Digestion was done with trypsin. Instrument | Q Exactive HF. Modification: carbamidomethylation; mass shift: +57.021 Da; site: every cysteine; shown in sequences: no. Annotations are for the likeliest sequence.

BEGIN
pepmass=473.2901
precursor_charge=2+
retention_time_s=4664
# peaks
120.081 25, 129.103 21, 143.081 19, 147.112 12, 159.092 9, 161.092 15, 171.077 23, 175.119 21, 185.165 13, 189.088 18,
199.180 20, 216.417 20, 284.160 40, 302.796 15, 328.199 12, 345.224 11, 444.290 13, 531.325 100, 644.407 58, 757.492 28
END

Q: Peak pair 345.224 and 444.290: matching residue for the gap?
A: A difference of 99.066 is observed; it matches valine (V), residue mass 99.068.

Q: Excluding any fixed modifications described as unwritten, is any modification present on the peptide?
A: No, none.

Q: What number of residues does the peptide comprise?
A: 9 amino acid residues.

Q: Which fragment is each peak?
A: 161.092 a2+ | 171.077 b2-H2O+ | 175.119 y1+ | 189.088 b2+ | 284.160 b3-H2O+ | 328.199 y3-NH3+ | 345.224 y3+ | 444.290 y4+ | 531.325 y5+ | 644.407 y6+ | 757.492 y7+

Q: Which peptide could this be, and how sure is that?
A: STLLSVIGR
Match probability: 0.99
Runners-up: nothing close